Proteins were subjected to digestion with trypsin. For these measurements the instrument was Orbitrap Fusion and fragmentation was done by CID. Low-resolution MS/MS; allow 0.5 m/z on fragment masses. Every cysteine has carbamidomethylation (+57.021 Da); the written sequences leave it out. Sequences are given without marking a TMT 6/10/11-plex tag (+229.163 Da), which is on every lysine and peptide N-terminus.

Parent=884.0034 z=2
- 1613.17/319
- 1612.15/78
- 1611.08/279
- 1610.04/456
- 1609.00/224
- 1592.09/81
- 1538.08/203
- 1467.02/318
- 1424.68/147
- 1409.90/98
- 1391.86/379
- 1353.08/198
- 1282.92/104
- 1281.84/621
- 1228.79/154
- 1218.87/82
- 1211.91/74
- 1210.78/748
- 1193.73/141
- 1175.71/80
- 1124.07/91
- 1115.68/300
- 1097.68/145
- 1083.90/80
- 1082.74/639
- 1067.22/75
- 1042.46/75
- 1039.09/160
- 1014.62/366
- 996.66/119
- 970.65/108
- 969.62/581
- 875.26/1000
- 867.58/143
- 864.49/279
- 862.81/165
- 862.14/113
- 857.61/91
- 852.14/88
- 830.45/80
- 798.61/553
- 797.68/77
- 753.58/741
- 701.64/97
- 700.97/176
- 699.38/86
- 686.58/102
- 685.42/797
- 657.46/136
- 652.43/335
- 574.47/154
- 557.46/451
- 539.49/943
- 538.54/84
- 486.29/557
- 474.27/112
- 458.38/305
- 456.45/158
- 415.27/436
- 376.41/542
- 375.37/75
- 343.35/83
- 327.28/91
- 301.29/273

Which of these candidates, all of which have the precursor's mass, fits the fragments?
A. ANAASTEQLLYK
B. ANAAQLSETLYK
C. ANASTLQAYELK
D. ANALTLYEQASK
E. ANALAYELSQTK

Candidate B. Matches among the b and y ions: 15 for A, 20 for B, 9 for C, 9 for D and 9 for E.

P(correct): 0.99
Labelled peaks:
376.41: y1
539.49: y2
652.43: y3
753.58: y4
969.62: y6
1082.74: y7
1210.78: y8
1281.84: y9
1467.02: y11
301.29: b1
415.27: b2
486.29: b3
557.46: b4
685.42: b5
798.61: b6
1014.62: b8
1115.68: b9
1228.79: b10
1391.86: b11
1193.73: y8-NH3
867.58: b7-H2O
996.66: b8-H2O
1097.68: b9-H2O
458.38: a3
657.46: a5
857.61: a7
875.26: p-H2O 2+
686.58: b5 M+1
970.65: y6 M+1
1083.90: y7 M+1
1211.91: y8 M+1
1282.92: y9 M+1